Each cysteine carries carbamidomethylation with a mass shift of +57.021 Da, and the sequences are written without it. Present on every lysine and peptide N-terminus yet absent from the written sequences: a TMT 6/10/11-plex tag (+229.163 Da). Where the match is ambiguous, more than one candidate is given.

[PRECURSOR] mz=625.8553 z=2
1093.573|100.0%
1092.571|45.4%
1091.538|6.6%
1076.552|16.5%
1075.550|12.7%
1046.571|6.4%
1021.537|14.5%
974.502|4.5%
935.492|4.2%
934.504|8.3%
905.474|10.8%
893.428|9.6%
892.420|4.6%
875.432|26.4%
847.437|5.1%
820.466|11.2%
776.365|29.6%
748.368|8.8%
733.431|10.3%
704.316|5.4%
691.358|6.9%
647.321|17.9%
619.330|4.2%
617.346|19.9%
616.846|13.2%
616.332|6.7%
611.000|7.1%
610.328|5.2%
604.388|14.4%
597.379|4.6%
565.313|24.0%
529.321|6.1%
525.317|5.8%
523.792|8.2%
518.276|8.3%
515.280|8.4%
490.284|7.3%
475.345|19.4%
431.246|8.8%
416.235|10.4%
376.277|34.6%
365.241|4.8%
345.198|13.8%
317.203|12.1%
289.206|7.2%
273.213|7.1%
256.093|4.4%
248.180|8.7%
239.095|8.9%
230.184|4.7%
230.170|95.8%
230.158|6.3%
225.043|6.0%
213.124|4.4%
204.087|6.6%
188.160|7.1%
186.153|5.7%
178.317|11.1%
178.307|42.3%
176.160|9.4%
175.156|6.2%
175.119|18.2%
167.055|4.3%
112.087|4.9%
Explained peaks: 376.277 = y1, 475.345 = y2, 604.388 = y3, 733.431 = y4, 820.466 = y5, 934.504 = y6, 317.203 = b1, 431.246 = b2, 518.276 = b3, 647.321 = b4, 776.365 = b5, 875.432 = b6, 289.206 = a1, 490.284 = a3, 619.330 = a4, 748.368 = a5, 847.437 = a6, 616.846 = precursor-H2O++, 617.346 = precursor-NH3++, 230.170 = intact tag
Best hit: SNSEEVK
Certainty: 99%
Modified residues: only the fixed ones
Elemental formula: C47[13C]8H93N11[15N]2O19
Calculated mass: 1249.6920 Da
Error: +3.3 ppm
Bonds covered: 6 of 6
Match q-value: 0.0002
Precursor neutral mass: 1249.696 Da
Residues whose order the peaks leave open: none

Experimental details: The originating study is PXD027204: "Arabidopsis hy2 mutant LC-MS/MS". The sample was prepared from Arabidopsis thaliana. Experimental condition: strain: Col-4; material: seedlings; genotype: wild type; medium: half-strength Murashige and Skoog, 1% sucrose, agar; fraction: 5. Enzymatic digestion was performed using trypsin. The spectra come from Orbitrap Fusion Lumos, and fragmentation was by HCD.